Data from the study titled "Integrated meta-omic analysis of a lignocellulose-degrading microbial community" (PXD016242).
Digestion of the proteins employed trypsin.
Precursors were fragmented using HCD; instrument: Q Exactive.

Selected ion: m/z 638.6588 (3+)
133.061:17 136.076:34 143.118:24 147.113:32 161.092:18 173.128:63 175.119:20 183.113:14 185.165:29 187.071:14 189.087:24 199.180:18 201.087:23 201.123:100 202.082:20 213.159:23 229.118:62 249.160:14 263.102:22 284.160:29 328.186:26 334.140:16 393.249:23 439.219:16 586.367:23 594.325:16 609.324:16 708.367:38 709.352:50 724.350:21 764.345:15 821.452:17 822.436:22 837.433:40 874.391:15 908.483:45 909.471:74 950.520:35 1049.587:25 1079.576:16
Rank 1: TSIFDAEAGISLN(+0.98)SNFVK
Conf.: about even, 55%
Alternative assignments: TSIFDAEAGISLNSNFVK at M+1 [less likely, 35%]
Precursor neutral mass: 1912.955 Da
Peak identities, assuming the first:
| m/z | ion |
|---|---|
| 147.113 | y1 |
| 161.092 | a2 |
| 189.087 | b2 |
| 284.160 | b3-H2O |
| 334.140 | internal FDA |
| 393.249 | y3 |
| 594.325 | y5 |
| 709.352 | y6 |
| 724.350 | y14-H2O++ |
| 764.345 | b7 |
| 822.436 | y7 |
| 874.391 | b9-H2O |
| 909.471 | y8 |
| 1079.576 | y10 |